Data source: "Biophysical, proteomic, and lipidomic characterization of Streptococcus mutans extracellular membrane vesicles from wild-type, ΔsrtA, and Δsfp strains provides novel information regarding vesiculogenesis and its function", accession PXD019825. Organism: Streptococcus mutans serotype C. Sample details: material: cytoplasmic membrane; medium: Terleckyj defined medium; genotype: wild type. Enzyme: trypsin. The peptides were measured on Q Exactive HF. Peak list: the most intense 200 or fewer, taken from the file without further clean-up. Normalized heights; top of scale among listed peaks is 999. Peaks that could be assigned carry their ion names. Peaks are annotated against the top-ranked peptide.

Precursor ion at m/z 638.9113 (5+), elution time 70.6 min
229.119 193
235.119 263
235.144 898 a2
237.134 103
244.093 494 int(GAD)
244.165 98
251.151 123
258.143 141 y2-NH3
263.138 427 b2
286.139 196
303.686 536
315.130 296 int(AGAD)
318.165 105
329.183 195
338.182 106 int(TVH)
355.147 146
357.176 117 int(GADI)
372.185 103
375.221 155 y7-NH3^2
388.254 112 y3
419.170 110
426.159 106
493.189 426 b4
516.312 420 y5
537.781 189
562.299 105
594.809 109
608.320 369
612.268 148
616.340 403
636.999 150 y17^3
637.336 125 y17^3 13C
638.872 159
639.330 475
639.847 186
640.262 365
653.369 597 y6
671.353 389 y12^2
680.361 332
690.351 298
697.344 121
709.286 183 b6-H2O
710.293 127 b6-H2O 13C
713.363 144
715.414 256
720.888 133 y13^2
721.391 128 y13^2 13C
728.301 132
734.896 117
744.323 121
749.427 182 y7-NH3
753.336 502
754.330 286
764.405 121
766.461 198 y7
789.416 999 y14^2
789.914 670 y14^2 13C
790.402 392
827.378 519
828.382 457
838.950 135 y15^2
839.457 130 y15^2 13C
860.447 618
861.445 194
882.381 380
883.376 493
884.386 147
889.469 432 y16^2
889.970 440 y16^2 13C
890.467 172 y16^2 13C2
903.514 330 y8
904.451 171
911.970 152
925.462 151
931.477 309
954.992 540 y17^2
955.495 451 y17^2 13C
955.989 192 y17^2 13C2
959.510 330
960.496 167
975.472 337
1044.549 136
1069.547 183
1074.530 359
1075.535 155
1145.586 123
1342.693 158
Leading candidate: YVDDFSQAGADIMTVHVEATHHIHGALQK, 90%
Modifications: none; Monoisotopic mass: 3189.5302 Da; Bonds covered: 13 of 28; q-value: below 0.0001; From protein: Ribulose-phosphate 3-epimerase (rpe, A0AAX1K1K1); Position in protein: 76-104; Observed mass: 3189.520 Da; Residues the ladder does not order: Y1-V2, F5-I12, E18-H21, G25-A26, L27-K29